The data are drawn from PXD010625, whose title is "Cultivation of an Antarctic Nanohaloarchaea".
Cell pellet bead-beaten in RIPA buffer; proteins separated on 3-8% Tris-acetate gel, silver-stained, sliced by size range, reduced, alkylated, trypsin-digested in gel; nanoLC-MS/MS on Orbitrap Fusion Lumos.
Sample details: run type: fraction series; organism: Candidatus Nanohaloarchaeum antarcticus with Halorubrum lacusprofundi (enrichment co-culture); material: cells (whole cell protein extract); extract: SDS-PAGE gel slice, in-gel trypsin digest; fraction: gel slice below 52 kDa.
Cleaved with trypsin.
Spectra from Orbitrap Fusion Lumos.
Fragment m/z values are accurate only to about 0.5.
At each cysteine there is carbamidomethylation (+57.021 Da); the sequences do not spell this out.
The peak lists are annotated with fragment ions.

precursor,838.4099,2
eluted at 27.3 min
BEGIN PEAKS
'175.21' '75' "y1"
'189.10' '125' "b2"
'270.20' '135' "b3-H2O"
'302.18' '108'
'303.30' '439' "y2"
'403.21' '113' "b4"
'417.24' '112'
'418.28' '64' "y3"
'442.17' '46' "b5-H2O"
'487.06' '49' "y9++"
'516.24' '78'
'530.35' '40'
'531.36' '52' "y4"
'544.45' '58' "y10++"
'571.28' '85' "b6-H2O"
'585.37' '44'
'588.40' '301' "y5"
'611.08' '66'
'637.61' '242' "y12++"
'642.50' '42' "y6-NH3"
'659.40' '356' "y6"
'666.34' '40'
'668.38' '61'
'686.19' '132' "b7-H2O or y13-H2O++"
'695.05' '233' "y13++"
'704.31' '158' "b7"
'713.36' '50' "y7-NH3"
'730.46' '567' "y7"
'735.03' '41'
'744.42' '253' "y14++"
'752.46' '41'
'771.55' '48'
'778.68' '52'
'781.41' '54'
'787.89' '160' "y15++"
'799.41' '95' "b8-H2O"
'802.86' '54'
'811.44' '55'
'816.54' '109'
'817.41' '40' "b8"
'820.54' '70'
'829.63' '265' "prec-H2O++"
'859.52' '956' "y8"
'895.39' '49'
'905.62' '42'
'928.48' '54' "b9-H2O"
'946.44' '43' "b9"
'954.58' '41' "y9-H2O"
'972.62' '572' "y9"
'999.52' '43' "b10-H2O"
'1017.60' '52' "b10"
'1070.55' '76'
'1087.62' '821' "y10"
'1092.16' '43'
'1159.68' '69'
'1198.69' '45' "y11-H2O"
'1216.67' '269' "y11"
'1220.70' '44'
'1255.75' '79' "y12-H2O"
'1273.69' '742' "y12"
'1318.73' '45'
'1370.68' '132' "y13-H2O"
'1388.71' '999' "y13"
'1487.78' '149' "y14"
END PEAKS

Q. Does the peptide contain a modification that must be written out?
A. Modifications to report: none.

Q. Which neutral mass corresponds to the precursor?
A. The value is 1674.805 Da, the product of (m/z − 1.00728) and 2.

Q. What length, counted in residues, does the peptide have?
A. It has 16 residues.

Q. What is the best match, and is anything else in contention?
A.
* TSVDGEDIEAAGLDKR 99%